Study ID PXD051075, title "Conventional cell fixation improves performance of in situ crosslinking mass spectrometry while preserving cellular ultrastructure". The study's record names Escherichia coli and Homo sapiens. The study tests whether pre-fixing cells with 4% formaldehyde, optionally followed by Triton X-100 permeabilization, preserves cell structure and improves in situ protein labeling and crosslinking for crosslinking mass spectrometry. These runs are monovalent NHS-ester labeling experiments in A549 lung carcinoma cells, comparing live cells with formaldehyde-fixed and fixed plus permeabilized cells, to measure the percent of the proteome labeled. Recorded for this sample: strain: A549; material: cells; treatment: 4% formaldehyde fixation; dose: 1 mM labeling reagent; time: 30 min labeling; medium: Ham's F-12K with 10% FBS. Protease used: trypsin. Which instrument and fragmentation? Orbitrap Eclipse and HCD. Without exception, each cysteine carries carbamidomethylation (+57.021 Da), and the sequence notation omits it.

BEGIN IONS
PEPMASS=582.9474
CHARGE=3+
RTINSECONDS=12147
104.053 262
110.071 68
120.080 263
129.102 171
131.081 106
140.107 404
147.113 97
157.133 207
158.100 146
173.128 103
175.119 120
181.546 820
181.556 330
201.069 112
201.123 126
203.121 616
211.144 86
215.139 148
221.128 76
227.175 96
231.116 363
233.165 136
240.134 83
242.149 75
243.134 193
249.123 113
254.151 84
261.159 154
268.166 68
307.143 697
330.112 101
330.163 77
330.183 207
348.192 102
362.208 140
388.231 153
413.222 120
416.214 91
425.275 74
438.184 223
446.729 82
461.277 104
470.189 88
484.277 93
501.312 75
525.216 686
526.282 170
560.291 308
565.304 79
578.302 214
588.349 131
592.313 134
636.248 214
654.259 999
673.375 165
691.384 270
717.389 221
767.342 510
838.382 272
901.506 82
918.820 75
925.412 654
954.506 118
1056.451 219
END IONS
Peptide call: MVVTFLMSALESMCK
ID confidence: very strong, 99%
Mods: only the fixed ones
Elemental formula: C75H127N17O22S4
Monoisotopic mass: 1745.8224 Da
Mass error: -1.2 ppm
Matched intensity: 66%
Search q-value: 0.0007
Matched peaks: y1 147.113, y2 307.143, y3 438.184, y4 525.216, y5 654.259, y6 767.342, y7 838.382, y8 925.412, y9 1056.451, b2 231.116, b3 330.183, b5 578.302, b6 691.384, y1-H2O 129.102, y5-H2O 636.248, b4-H2O 413.222, b5-H2O 560.291, b6-H2O 673.375, a2 203.121, int. VT-CO 173.128, int. VT 201.123, int. LE-CO 215.139, int. TF-CO 221.128, int. FL-CO 233.165, int. LE 243.134, int. TF 249.123, int. FL 261.159, int. LES 330.163, int. VTF 348.192, int. TFL 362.208, int. VTFL 461.277, immonium M 104.053, immonium F 120.080